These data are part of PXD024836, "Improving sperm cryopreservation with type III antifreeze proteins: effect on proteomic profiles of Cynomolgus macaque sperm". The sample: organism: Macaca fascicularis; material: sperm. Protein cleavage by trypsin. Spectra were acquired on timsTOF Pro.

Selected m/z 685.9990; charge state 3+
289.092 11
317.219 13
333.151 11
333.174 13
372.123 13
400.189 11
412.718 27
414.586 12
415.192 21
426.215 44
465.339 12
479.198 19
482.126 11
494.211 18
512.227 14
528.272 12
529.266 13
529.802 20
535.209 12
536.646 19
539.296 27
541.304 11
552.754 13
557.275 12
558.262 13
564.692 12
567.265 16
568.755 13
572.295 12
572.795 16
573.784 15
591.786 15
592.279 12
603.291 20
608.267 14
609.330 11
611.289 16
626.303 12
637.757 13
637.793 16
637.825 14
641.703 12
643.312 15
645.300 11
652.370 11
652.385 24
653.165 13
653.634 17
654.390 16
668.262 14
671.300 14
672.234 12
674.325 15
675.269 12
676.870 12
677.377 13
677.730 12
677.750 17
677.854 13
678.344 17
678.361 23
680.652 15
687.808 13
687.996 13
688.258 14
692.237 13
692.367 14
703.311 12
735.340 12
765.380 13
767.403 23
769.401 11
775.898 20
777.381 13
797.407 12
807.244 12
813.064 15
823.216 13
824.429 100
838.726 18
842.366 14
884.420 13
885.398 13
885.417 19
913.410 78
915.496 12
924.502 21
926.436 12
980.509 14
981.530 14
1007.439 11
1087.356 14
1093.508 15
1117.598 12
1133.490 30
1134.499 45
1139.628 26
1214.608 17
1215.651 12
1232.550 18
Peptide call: GAC(+57.02)LRPEEYGVGDLIHNR - very high, 99%
Modified residues: carbamidomethylation on C3
Elemental formula: C87H138N28O28S
Monoisotopic mass: 2054.9956 Da
Error: -9.9 ppm
Explained intensity: 30%
Backbone bonds with an ion: 11 of 17
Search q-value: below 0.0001
Precursor neutral mass: 2054.975 Da
What each peak is:
426.215 → y3
539.296 → y4
652.385 → y5
767.403 → y6
824.429 → y7
412.718 → y7^2
980.509 → y9
572.295 → y10^2
643.312 → y16^3
289.092 → b3
913.410 → b8
1133.490 → b10
567.265 → b10^2
1232.550 → b11
645.300 → b12^2
884.420 → b16^2
608.267 → b11-17^2
885.417 → a8
572.795 → y10^2 13C